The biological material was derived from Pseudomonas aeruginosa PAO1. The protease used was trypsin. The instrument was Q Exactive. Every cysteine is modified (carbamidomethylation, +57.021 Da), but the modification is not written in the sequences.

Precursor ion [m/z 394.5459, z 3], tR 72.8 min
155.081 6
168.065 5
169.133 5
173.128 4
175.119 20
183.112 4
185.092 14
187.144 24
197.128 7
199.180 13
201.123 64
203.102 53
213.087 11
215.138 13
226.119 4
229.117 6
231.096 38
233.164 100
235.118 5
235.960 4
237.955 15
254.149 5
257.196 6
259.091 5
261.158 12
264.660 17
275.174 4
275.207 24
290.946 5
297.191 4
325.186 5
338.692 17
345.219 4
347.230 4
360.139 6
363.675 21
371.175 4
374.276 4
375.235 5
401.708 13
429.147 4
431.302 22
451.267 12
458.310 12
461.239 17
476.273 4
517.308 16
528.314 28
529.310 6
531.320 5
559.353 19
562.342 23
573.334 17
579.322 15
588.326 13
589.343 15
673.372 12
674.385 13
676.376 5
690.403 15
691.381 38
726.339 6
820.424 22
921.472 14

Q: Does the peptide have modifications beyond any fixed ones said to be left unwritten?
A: No, none.

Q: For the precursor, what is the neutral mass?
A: Result 1180.616 Da; calc: (m/z − 1.00728) × 3.

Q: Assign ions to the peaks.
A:
* 275.207 = y2+
* 374.276 = y3+
* 431.302 = y4+
* 562.342 = y5+
* 691.381 = y6+
* 820.424 = y7+
* 921.472 = y8+
* 461.239 = y8++
* 261.158 = b2+
* 257.196 = y2-H2O+
* 673.372 = y6-H2O+
* 401.708 = y7-H2O++
* 233.164 = a2+
* 360.139 = internal-TEE

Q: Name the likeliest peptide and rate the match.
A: FLTEEMGVKK
Assignment confidence: 99%

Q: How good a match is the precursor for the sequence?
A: m/z (calc) = 394.5460; error = -0.3 ppm.

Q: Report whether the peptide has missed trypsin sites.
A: 1, on the C-terminal side of K9.

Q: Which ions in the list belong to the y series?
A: y2, y3, y4, y5, y6, y7 and y8.

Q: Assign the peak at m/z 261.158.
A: Assignment for m/z 261.158: b2+, i.e. the first 2 residues (FL), charge 1+.